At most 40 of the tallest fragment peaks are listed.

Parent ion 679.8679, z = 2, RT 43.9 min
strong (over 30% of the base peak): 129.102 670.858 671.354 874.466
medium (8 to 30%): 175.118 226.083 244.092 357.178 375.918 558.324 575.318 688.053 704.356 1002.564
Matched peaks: y1 +R (175.12) | y5 (575.32) | y6 +E (704.36) | y8 +GL (874.47) | y9 +K (1002.56) | y10++ +L (558.32) | b2 +QD (244.09) | b3 +L (357.18) | b2-H2O (226.08) | precursor-H2O++ (670.86) | precursor-NH3++ (671.35)
ID: QDLKGLEETVAR
Confidence in the match: 0.99
Alternative assignments: none close
Elemental formula: C57H99N17O21
Monoisotopic mass: 1357.7201 Da
Precursor mass error: +0.8 ppm
Share of listed intensity explained: 82%
Backbone bonds with an ion: 6 of 11
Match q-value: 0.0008
Protein: Kinesin heavy chain isoform 5A (KIF5A, Q12840)
Residues the ladder does not order: Q1-D2, G5-L6, E8-A11

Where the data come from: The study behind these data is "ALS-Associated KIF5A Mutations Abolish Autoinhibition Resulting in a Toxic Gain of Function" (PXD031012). The sample analysed here came from Homo sapiens. Experimental condition: strain: SK-N-AS; material: cell lysate; genotype: V5-KIF5A wild type; treatment: anti-V5 immunoprecipitation; time: 24 h after transfection; extract: V5 immunoprecipitate eluate; method: nanoLC C18, positive mode, DDA, Q Exactive. Cleaved with trypsin.